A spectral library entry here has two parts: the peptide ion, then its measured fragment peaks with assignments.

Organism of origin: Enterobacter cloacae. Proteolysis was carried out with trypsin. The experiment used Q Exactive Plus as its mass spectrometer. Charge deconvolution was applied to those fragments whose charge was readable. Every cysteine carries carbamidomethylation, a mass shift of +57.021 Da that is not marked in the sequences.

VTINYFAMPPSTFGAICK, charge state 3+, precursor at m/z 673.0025
```text
- 143.118 6
- 147.113 5 [y1]
- 159.113 11
- 169.134 15
- 171.113 8
- 171.150 5
- 175.119 13
- 187.108 8
- 187.144 4
- 197.129 23
- 201.123 6 [b2]
- 215.140 5
- 228.134 8
- 233.129 19
- 261.124 27
- 272.172 15
- 296.198 18 [b3-H2O]
- 300.157 5
- 307.144 15 [y2]
- 314.170 5
- 360.194 32
- 367.235 12
- 425.181 5 [int. NYF]
- 431.270 8
- 459.260 10
- 480.319 7
- 489.244 15
- 490.748 8 [y9++]
- 496.218 4 [int. NYFA]
- 497.758 10
- 498.267 19
- 530.280 7
- 548.286 13 [y5]
- 561.270 4 [int. PSTFGA]
- 591.292 15
- 592.355 9
- 651.423 6
- 658.317 5
- 678.327 5 [y6-NH3]
- 692.348 10
- 695.354 14 [y6]
- 704.374 28
- 763.403 4
- 771.406 10
- 791.419 5
- 792.398 6 [b7-NH3]
- 796.408 9 [y7]
- 809.425 4 [b7]
- 817.460 36
- 823.395 5
- 883.436 16 [y8]
- 888.495 80
- 897.454 7
- 906.462 6
- 951.503 42
- 977.484 9
- 980.489 37 [y9]
- 987.565 79
- 993.508 5
- 994.508 34
- 1077.543 100 [y10]
- 1086.635 47
- 1183.690 7
- 1346.741 18
```
Confidence: almost certain

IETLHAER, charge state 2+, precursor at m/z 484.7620
```text
- 70.066 41
- 70.445 2
- 70.449 3
- 72.082 12
- 74.061 6 [Imm-T]
- 84.045 9 [Imm-E-H2O]
- 84.082 23
- 86.097 100 [Imm-L/I]
- 87.056 2
- 101.072 9
- 102.056 11 [Imm-E]
- 105.067 4
- 110.072 20 [Imm-H]
- 111.118 2
- 112.088 3 [Imm-R-NH3]
- 115.087 3
- 120.081 11
- 127.087 5
- 129.066 6
- 129.103 33
- 136.076 6
- 141.066 3
- 143.118 6
- 147.113 4
- 155.082 3
- 157.134 7
- 173.091 3
- 175.119 23 [y1]
- 187.145 4
- 197.129 6
- 212.102 3
- 215.139 34 [a2]
- 216.098 3
- 217.134 3
- 226.121 3
- 238.021 3
- 243.134 20 [b2]
- 245.128 3
- 296.820 10
- 313.174 7 [y5++]
- 326.172 6 [b3-H2O]
- 344.183 5 [b3]
- 352.200 3 [int. TLH]
- 354.694 5 [y6-H2O++]
- 375.200 14 [y3]
- 389.053 3
- 410.209 3
- 419.212 19 [y7-H2O++]
- 419.720 2
- 421.219 9
- 435.210 4
- 463.233 4
- 463.744 2
- 476.235 8
- 512.259 62 [y4]
- 549.291 3
- 550.282 2
- 567.287 6
- 625.344 19 [y5]
- 663.335 2
- 726.390 81 [y6]
- 837.419 3 [y7-H2O]
- 855.433 41 [y7]
- 945.463 5
```
Confidence: almost certain

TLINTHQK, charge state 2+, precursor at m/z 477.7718
```text
- 70.066 9
- 70.401 5
- 72.082 9
- 74.061 9 [a1]
- 84.045 4 [Imm-Q-NH3]
- 84.082 20 [Imm-K-NH3]
- 86.097 32 [Imm-L/I]
- 101.072 8 [Imm-Q]
- 110.072 12 [Imm-H]
- 112.087 3
- 127.087 4
- 129.103 14 [y1-H2O]
- 130.087 7 [y1-NH3]
- 136.076 3
- 143.119 5
- 147.113 11 [y1]
- 150.055 3
- 151.063 3
- 157.098 3
- 169.134 3
- 175.120 10
- 187.145 100 [a2]
- 197.130 3 [b2-H2O]
- 199.181 4
- 214.054 6
- 215.139 29 [b2]
- 221.104 5 [int. TH-H2O]
- 239.114 3 [int. TH]
- 246.182 12
- 249.099 15
- 257.161 3 [y2-H2O]
- 266.125 4 [int. HQ]
- 267.109 12
- 275.172 4 [y2]
- 276.169 7
- 353.155 5 [int. NTH]
- 362.184 4
- 380.193 5
- 412.231 8 [y3]
- 414.712 5
- 427.249 3 [y7++]
- 448.711 2
- 455.761 2
- 456.711 6
- 466.242 4 [int. INTH]
- 469.239 4
- 513.278 6 [y4]
- 576.300 7
- 594.298 4
- 609.320 2
- 610.299 6 [y5-NH3]
- 627.322 29 [y5]
- 632.301 2
- 689.383 9
- 692.296 4
- 705.295 21
- 722.399 3 [y6-H2O]
- 723.380 6 [y6-NH3]
- 731.369 2
- 740.406 62 [y6]
- 782.420 2
- 828.424 11
- 853.491 2 [y7]
- 954.456 40
```
Confidence: almost certain

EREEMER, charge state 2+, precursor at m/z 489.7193
```text
- 70.066 3
- 72.081 1
- 73.048 1
- 84.045 2 [Imm-E-H2O]
- 84.081 2
- 91.058 6
- 102.056 3 [a1]
- 110.072 3
- 112.087 2 [Imm-R-NH3]
- 115.087 1
- 129.103 3
- 149.045 1
- 158.093 2 [y1-NH3]
- 167.056 4
- 175.119 13 [y1]
- 209.093 1
- 251.112 3
- 269.125 2 [b2-NH3]
- 286.152 1 [b2]
- 304.163 2 [y2]
- 370.953 1
- 400.985 7
- 418.995 25
- 427.193 1
- 435.205 2 [y3]
- 472.206 2
- 544.236 2 [b4]
- 564.244 1 [y4]
- 675.279 3 [b5]
- 690.358 3
- 693.286 4 [y5]
- 726.389 1
- 776.322 2 [a6]
- 786.307 1 [b6-H2O]
- 804.322 3 [b6]
- 849.391 13 [y6]
- 903.305 2
- 960.419 19
- 978.433 100 [precursor]
```
Confidence: almost certain

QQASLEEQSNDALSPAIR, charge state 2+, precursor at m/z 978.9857
```text
- 146.092 5
- 159.077 2 [int. AS]
- 175.119 9 [y1]
- 201.122 2 [int. SL]
- 212.103 2
- 223.072 2
- 239.115 10 [b2-H2O]
- 240.098 19 [b2-NH3]
- 243.135 3 [int. LE]
- 257.125 14 [b2]
- 288.204 3 [y2]
- 310.151 7 [b3-H2O]
- 311.136 13 [b3-NH3]
- 328.161 8 [b3]
- 369.144 2
- 370.173 2
- 372.179 2 [int. LEE]
- 380.158 25
- 397.183 5 [b4-H2O]
- 398.169 14 [b4-NH3]
- 415.196 3 [b4]
- 439.271 2 [y4-NH3]
- 456.294 44 [y4]
- 459.210 2 [int. SLEE]
- 465.249 4
- 493.243 14
- 510.270 3 [b5-H2O]
- 511.255 8 [b5-NH3]
- 526.304 2 [y5-NH3]
- 543.326 41 [y5]
- 622.285 1
- 639.313 5 [b6-H2O]
- 640.297 6 [b6-NH3]
- 656.413 11 [y6]
- 727.448 23 [y7]
- 768.350 5 [b7-H2O]
- 842.478 10 [y8]
- 896.425 1
- 956.525 12 [y9]
- 960.977 3
- 974.410 2
- 1025.542 1 [y10-H2O]
- 1043.551 41 [y10]
- 1153.610 1
- 1154.588 9 [y11-NH3]
- 1171.609 31 [y11]
- 1212.523 6 [b11-H2O]
- 1282.647 3 [y12-H2O]
- 1283.618 3 [y12-NH3]
- 1284.597 2
- 1300.651 50 [y12]
- 1411.679 8 [y13-H2O]
- 1429.696 45 [y13]
- 1432.687 2
- 1532.378 1
- 1542.773 18 [y14]
- 1629.813 14 [y15]
- 1630.791 11
- 1700.849 41 [y16]
- 1732.609 1
- 1796.403 1
- 1874.342 2
- 1921.929 16
- 1938.956 100
```
Confidence: almost certain

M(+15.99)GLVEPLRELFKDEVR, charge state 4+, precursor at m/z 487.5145
```text
- 136.076 1
- 141.066 2 [b2-CH4SO]
- 143.118 4 [int. GL-CO]
- 157.134 1
- 171.113 2 [int. GL]
- 175.120 8 [y1]
- 177.070 2 [a2]
- 181.098 4
- 183.150 2
- 185.166 2
- 201.124 7 [int. VE-CO]
- 205.065 3 [b2]
- 226.156 5
- 229.119 4 [int. VE]
- 245.077 1 [int. DE]
- 254.151 4 [b3-CH4SO]
- 274.188 15 [y2]
- 276.170 2 [int. FK]
- 280.166 3
- 312.180 2
- 318.149 4 [b3]
- 385.221 2 [y3-H2O]
- 403.231 11 [y3]
- 476.243 2
- 482.265 2 [b5-CH4SO]
- 483.266 3
- 518.259 29 [y4]
- 549.319 2
- 609.376 1 [int. PLREL]
- 629.328 2 [y5-NH3]
- 646.354 12 [y5]
- 684.318 2
- 696.389 3
- 756.443 3 [int. PLRELF]
- 757.911 2
- 793.423 3 [y6]
- 811.369 6
- 821.454 2
- 837.492 1
- 861.430 1
- 974.435 5
- 977.548 5 [b9-CH4SO]
- 984.557 2
- 1017.573 1
- 1062.637 2
- 1090.629 9 [b10-CH4SO]
- 1128.609 5
- 1164.644 2
- 1174.631 2 [y9-NH3]
- 1191.655 2 [y9]
- 1237.703 3 [b11-CH4SO]
- 1304.745 3 [y10]
- 1384.761 5 [y11-NH3]
- 1384.776 2
- 1401.789 100 [y11]
- 1480.828 2 [b13-CH4SO]
- 1512.824 19 [y12-H2O]
- 1530.833 25 [y12]
- 1629.902 26 [y13]
- 1639.881 10
- 1809.995 15
- 1867.037 3
- 1883.046 41
- 1931.023 5
```
Confidence: almost certain